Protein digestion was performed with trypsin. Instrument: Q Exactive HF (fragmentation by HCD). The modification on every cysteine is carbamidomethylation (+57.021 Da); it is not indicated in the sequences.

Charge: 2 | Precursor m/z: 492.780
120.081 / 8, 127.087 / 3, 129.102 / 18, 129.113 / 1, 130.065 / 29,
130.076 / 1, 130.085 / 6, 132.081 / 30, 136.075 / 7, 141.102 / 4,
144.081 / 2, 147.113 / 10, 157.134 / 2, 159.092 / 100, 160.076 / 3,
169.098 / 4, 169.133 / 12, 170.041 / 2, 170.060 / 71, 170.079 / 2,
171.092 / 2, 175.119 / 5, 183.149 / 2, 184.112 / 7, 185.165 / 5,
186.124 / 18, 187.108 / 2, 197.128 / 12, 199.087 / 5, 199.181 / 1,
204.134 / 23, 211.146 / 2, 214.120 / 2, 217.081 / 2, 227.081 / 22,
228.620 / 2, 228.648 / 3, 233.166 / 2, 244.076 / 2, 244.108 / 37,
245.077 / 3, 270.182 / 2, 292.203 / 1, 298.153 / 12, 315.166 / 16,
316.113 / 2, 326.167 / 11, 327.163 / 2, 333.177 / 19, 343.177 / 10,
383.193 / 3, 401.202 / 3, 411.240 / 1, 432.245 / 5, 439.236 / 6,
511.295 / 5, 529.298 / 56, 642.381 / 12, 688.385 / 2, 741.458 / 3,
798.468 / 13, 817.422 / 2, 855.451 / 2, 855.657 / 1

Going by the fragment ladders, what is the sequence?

The neutral mass calculated from the precursor m/z 492.780 and charge 2+ is 983.545 Da.

y series read C-terminus first; origin at water plus a proton (19.018):
y1 147.113: +128.095 = K
y2 204.134: +57.021 = G
y3 333.177: +129.043 = E
y4 432.245: +99.068 = V
y5 529.298: +97.053 = P
y6 642.381: +113.083 = L/I
y7 741.458: +99.077 = V
y8 798.468: +57.010 = G
The last y ion falls 186.08 short of MH+, which corresponds to W

b ladder, read from the N-terminal end, beginning with a proton (1.007):
b2 244.108: +243.101 = a mass that would fit D + Q, or E + N, or G + W
b3 343.177: +99.069 = V

The matched peptide is WGVIPVEGK, calculated mass 983.544 Da. Note that the steps do not separate L from I.

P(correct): 0.99
Peak identities: {"147.11": "y1", "204.13": "y2", "333.18": "y3", "432.25": "y4", "529.30": "y5", "642.38": "y6", "741.46": "y7", "798.47": "y8", "244.11": "b2", "343.18": "b3", "129.10": "y1-H2O", "130.09": "y1-NH3", "186.12": "y2-H2O", "187.11": "y2-NH3", "315.17": "y3-H2O", "169.13": "internal PV-CO", "183.15": "internal IP-CO", "197.13": "internal PV", "211.15": "internal IP", "270.18": "internal GVI", "383.19": "internal PVEG", "159.09": "imm. W"}